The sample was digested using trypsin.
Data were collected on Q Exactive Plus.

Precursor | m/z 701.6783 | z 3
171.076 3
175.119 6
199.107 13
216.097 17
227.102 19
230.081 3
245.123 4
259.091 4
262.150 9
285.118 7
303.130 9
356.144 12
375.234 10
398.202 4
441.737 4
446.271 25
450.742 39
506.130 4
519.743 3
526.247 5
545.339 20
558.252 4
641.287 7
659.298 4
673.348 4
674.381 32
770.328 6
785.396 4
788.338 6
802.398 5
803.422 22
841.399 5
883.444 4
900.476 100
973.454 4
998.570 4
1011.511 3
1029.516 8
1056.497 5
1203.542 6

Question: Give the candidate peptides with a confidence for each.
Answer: {"TNSIKEEGGGTEPEEVAISR": 0.99}

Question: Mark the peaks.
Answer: 175.119 = y1; 262.150 = y2; 375.234 = y3; 446.271 = y4; 545.339 = y5; 674.381 = y6; 803.422 = y7; 900.476 = y8; 450.742 = y8++; 1029.516 = y9; 216.097 = b2; 303.130 = b3; 673.348 = b6; 802.398 = b7; 973.454 = b10; 1203.542 = b12; 245.123 = y2-NH3; 883.444 = y8-NH3; 441.737 = y8-H2O++; 1011.511 = y9-H2O; 285.118 = b3-H2O; 398.202 = b4-H2O; 841.399 = b8-H2O; 1056.497 = b11-H2O; 199.107 = internal EP-CO; 227.102 = internal EP; 259.091 = internal EE; 356.144 = internal EPE; 526.247 = internal PEEVA

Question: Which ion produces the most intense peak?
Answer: Peak at m/z 900.476, assigned y8: the last 8 residues (PEEVAISR), charge 1+.

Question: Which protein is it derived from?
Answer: Optineurin (optn, Q5M7B7), residues 182 to 201; the same sequence is also encoded elsewhere (other genes: 2).

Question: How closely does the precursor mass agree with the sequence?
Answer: The m/z should be 701.6782 in theory, so the error is +0.1 ppm.